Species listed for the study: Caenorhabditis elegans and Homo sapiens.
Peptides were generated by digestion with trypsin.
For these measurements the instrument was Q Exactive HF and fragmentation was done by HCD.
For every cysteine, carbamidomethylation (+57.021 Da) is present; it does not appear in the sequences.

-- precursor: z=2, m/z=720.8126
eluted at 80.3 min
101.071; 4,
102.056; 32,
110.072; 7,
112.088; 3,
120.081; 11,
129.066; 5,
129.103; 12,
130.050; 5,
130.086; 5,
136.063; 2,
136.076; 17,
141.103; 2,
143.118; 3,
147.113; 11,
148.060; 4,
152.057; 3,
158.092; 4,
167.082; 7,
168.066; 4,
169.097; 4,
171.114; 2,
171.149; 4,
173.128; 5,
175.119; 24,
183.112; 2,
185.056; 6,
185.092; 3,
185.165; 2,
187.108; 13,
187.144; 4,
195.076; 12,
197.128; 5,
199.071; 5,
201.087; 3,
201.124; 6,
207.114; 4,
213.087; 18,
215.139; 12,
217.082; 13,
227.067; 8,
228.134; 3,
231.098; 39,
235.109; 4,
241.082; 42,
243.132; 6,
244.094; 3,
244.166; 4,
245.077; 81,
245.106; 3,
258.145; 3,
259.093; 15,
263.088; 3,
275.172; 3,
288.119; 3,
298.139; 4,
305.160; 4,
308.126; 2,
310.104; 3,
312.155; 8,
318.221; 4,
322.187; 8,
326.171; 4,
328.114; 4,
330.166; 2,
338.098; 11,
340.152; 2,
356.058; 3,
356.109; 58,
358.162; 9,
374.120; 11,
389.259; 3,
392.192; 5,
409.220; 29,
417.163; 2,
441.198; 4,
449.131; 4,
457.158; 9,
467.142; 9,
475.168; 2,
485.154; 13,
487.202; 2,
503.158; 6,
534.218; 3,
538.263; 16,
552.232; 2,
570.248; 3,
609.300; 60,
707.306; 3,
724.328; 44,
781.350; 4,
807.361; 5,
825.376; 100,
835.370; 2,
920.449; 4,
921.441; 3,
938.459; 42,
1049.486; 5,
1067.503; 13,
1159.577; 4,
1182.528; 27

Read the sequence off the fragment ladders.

Converting the precursor at m/z 720.8126 (2+) to neutral mass gives 1439.611 Da.

y ions in order from the C-terminus, measured from water plus a proton (19.018):
y1 175.119: +156.101 = R
y2 322.187: +147.068 = F
y3 409.220: +87.033 = S
y4 538.263: +129.043 = E
y5 609.300: +71.037 = A
y6 724.328: +115.028 = D
y7 825.376: +101.048 = T
y8 938.459: +113.083 = L/I
y9 1067.503: +129.044 = E
y10 1182.528: +115.025 = D
From the end of the y ladder to the whole peptide (MH+): 258.09 = maybe E + E

b series, N-terminal residue first, counted from a proton (1.007):
b2 259.093: +258.086 = maybe E + E
b3 374.120: +115.027 = D
b4 503.158: +129.038 = E

Result: [258.086]DELTDAESFR, incomplete where a mass is shown. L is written for L/I.

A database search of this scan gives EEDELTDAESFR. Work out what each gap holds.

EE accounts for the 258.086 gap (calc. 258.085).
The peptide's calculated mass is 1439.605 Da.

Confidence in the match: 0.99
Labelled peaks: 102.06 = a1+; 112.09 = Imm-R-NH3; 120.08 = Imm-F; 158.09 = y1-NH3+; 175.12 = y1+; 187.14 = LT-CO internal; 197.13 = LT-H2O internal; 199.07 = TD-H2O internal; 201.09 = AE internal; 207.11 = SF-CO internal; 215.14 = LT internal; 217.08 = TD internal; 227.07 = ED-H2O internal; 231.10 = a2+; 235.11 = SF internal; 241.08 = b2-H2O+; 243.13 = EL internal; 245.08 = ED internal; 259.09 = b2+; 288.12 = TDA internal; 305.16 = y2-NH3+; 312.16 = LTD-H2O internal; 322.19 = y2+; 330.17 = LTD internal; 340.15 = DEL-H2O internal; 356.11 = b3-H2O+; 358.16 = DEL internal; 374.12 = b3+; 392.19 = y3-NH3+; 409.22 = y3+; 417.16 = TDAE internal; 475.17 = a4+; 485.15 = b4-H2O+; 487.20 = EDEL internal; 503.16 = b4+; 538.26 = y4+; 609.30 = y5+; 707.31 = y6-NH3+; 724.33 = y6+; 807.36 = y7-H2O+; 825.38 = y7+; 920.45 = y8-H2O+; 921.44 = y8-NH3+; 938.46 = y8+; 1049.49 = y9-H2O+; 1067.50 = y9+; 1182.53 = y10+